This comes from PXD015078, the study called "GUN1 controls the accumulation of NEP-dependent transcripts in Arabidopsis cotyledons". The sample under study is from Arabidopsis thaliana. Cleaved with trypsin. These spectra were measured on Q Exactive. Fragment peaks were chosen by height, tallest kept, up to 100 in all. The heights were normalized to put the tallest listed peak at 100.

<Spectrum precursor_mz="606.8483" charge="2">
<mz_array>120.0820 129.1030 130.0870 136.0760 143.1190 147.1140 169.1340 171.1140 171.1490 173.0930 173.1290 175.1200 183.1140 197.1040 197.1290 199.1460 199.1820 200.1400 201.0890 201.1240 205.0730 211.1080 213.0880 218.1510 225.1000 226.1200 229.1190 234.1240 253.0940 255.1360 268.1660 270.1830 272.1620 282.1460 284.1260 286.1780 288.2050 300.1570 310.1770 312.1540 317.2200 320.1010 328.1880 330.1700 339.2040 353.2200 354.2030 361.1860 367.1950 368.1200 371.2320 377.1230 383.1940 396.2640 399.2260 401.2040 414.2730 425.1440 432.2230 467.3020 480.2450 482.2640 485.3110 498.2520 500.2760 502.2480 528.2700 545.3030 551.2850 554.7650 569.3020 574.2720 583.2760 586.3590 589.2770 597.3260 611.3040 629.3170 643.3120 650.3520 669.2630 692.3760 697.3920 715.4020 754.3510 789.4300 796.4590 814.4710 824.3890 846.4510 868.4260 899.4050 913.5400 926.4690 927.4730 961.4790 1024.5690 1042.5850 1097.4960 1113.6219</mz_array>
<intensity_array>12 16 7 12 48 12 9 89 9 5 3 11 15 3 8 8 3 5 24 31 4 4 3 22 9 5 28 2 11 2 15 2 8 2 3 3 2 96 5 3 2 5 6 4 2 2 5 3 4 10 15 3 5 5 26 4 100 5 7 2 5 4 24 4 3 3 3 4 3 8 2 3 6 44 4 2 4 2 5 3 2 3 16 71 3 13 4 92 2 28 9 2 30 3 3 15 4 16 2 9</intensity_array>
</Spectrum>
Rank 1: VAEVVETAPVAK, probability 0.99
Mods: none; Error: +4.9 ppm; Explained intensity: 75%; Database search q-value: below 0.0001; Measured neutral mass: 1211.682 Da
Peak labels:
147.1140: y(1) +K
218.1510: y(2) +A
317.2200: y(3) +V
414.2730: y(4) +P
485.3110: y(5) +A
586.3590: y(6) +T
715.4020: y(7) +E
814.4710: y(8) +V
913.5400: y(9) +V
1042.5850: y(10) +E
1113.6219: y(11) +A
171.1140: b(2) +VA
300.1570: b(3) +E
399.2260: b(4) +V
129.1030: y(1)-H2O
130.0870: y(1)-NH3
200.1400: y(2)-H2O
201.1240: y(2)-NH3
396.2640: y(4)-H2O
697.3920: y(7)-H2O
796.4590: y(8)-H2O
1024.5690: y(10)-H2O
282.1460: b(3)-H2O
143.1190: a(2)
272.1620: a(3)
371.2320: a(4)
169.1340: int. PV-CO
171.1490: int. VV-CO
173.0930: int. TA
197.1290: int. PV
199.1460: int. VV
201.0890: int. AE
211.1080: int. EV-H2O
229.1190: int. EV
268.1660: int. APV
310.1770: int. EVV-H2O
328.1880: int. EVV
330.1700: int. VET
339.2040: int. APVA
401.2040: int. VETA